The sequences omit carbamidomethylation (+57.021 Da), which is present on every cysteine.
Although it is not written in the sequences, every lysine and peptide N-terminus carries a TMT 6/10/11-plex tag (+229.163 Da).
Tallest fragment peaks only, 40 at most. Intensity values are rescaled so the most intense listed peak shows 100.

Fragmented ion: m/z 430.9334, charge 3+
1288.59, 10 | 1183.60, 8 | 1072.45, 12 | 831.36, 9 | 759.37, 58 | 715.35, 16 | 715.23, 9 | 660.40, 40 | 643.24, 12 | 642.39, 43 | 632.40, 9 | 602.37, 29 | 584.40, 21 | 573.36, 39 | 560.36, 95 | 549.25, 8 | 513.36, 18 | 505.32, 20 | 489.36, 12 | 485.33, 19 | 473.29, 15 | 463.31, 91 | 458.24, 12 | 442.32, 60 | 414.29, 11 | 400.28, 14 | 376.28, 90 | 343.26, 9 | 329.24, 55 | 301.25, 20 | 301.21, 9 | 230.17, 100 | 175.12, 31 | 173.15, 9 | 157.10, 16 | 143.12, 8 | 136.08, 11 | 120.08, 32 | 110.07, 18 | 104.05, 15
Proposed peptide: VIMSAPSK (prob. 99%)
PTMs: only the fixed ones
Formula: C52[13C]8H105N11[15N]2O15S
Share of listed intensity explained: 59%
Bond coverage: 7 of 7
Protein's organism: Cupriavidus necator
Observed mass: 1289.778 Da
Order not shown by the fragments: none
Matched peaks: 104.05 [Imm-M], 230.17 [cleaved tag], 301.25 [a1], 329.24 [b1], 376.28 [y1], 442.32 [b2], 463.31 [y2], 560.36 [y3], 573.36 [b3], 632.40 [a4], 642.39 [b4-18], 660.40 [b4]

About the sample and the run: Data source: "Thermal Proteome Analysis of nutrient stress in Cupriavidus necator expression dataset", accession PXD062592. The sample analysed here came from Cupriavidus necator H16. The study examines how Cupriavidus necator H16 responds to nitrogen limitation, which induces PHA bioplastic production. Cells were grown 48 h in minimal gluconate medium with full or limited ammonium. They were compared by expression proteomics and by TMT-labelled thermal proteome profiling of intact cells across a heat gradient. Recorded for this sample: strain: H16; material: cells. Protease: trypsin. These spectra were measured on Q Exactive. Processing: isotope clusters collapsed and converted to charge 1; other peaks left as measured.